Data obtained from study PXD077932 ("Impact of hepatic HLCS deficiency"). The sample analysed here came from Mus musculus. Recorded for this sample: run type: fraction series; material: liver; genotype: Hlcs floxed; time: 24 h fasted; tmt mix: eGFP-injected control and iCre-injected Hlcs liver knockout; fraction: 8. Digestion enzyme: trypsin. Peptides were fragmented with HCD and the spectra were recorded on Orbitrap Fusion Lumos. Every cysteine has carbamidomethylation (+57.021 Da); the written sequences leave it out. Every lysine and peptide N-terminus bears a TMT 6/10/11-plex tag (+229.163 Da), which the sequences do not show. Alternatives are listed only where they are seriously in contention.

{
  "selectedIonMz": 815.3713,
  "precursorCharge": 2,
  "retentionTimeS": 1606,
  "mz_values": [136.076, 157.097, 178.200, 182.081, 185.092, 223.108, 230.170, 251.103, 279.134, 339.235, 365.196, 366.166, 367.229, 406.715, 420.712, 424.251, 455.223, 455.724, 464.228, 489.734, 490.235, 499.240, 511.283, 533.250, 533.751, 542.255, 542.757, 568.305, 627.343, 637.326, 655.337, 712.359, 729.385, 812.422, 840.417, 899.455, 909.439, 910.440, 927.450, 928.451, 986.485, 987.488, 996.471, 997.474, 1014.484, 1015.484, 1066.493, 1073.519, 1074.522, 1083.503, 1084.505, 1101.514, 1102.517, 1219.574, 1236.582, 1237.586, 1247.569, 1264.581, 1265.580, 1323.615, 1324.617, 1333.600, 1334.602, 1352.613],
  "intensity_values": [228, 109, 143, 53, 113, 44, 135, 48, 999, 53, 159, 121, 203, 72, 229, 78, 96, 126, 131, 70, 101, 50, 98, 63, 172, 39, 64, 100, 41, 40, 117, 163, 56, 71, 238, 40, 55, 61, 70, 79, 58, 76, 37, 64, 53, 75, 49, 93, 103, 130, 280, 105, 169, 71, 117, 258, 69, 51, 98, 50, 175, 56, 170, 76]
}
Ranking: {"HGSGSGQSSSYSPY": "almost certain, 99%"}
PTMs: only the fixed ones; Molecular formula: C66[13C]4H101N18[15N]O26; Precursor mass error: +0.7 ppm; Matched intensity: 63%; Cleavages seen: 13 of 13; Protein: Hornerin (HRNR, Q86YZ3); Neutral mass: 1628.728 Da; Specificity: one end was not made by the enzyme; Residues whose order the peaks leave open: none
Fragment assignments: 136.08 [imm(Y)], 157.10 [int SP-CO], 182.08 [y1], 185.09 [int SP], 223.11 [int SY-CO], 230.17 [tag ion], 251.10 [int SY], 279.13 [y2], 339.24 [a1], 366.17 [y3], 367.23 [b1], 420.71 [b7++], 424.25 [b2], 455.22 [b8-H2O++], 464.23 [b8++], 511.28 [b3], 542.26 [b10-H2O++], 568.31 [b4], 627.34 [a5], 637.33 [b5-H2O], 655.34 [b5], 712.36 [b6], 812.42 [a7], 840.42 [b7], 899.46 [a8], 909.44 [b8-H2O], 910.44 [b8-H2O 13C], 927.45 [b8], 928.45 [b8 13C], 986.49 [a9], 996.47 [b9-H2O], 1014.48 [b9], 1073.52 [a10], 1074.52 [a10 13C], 1083.50 [b10-H2O], 1101.51 [b10], 1236.58 [a11], 1264.58 [b11], 1333.60 [b12-H2O]